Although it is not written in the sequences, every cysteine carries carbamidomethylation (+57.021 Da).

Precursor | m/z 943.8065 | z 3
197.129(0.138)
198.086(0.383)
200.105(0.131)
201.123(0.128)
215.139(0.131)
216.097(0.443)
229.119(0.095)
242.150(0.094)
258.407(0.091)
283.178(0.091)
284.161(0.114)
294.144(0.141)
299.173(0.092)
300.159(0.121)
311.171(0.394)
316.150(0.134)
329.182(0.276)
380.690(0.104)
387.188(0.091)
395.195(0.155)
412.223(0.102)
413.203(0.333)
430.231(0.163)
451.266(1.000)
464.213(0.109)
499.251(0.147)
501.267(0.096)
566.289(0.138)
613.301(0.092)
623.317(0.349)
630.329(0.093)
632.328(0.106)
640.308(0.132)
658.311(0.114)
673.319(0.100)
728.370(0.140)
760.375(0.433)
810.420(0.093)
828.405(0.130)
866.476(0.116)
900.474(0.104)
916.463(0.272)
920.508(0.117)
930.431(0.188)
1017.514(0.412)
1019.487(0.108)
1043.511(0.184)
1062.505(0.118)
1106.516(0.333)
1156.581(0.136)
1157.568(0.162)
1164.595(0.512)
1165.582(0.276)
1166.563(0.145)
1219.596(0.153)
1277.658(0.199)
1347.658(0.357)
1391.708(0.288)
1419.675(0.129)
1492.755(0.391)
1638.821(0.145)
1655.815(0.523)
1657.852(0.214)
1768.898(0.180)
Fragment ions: 197.13 IT-H2O internal; 198.09 b2-H2O; 201.12 SI internal; 215.14 IT internal; 216.10 b2; 229.12 DI internal; 311.17 b3-H2O; 316.15 SDI internal; 329.18 b3; 380.69 y6++; 387.19 ASDI internal; 412.22 b4-H2O; 413.20 b4-NH3; 430.23 b4; 451.27 y3; 499.25 b5-H2O; 566.29 y4; 623.32 y5; 630.33 y11-H2O++; 658.31 b7-NH3; 728.37 b8-H2O; 760.38 y6; 828.41 y14++; 916.46 y8; 930.43 b10-H2O; 1017.51 y9; 1043.51 b11-H2O; 1156.58 b12-H2O; 1157.57 b12-NH3; 1164.60 y10; 1277.66 y11; 1391.71 y12; 1492.76 y13; 1655.82 y14; 1768.90 y15
Possible sequences:
#1 QSITSSAASDIIYTNLFTGVHGN[Deamidated]YIR (confident, 99%)
PTMs: deamidation on N23; Share of listed intensity explained: 69%; Cleavages seen: 15 of 25; Protein match: 2-nitropropane dioxygenase (nppD, Q1LRW8); Location: 226-251; Organism: Cupriavidus metallidurans; Observed mass: 2828.398 Da; Order not shown by the fragments: Q1-S2, S5-I11, G19-V20, Y24-R26

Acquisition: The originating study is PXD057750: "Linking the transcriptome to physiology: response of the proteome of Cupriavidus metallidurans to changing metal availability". organism=Cupriavidus metallidurans CH34. Experimental condition: medium: Tris-buffered mineral salt medium with sodium gluconate. Proteins were digested with trypsin. Measured on Orbitrap Exploris 480 (HCD).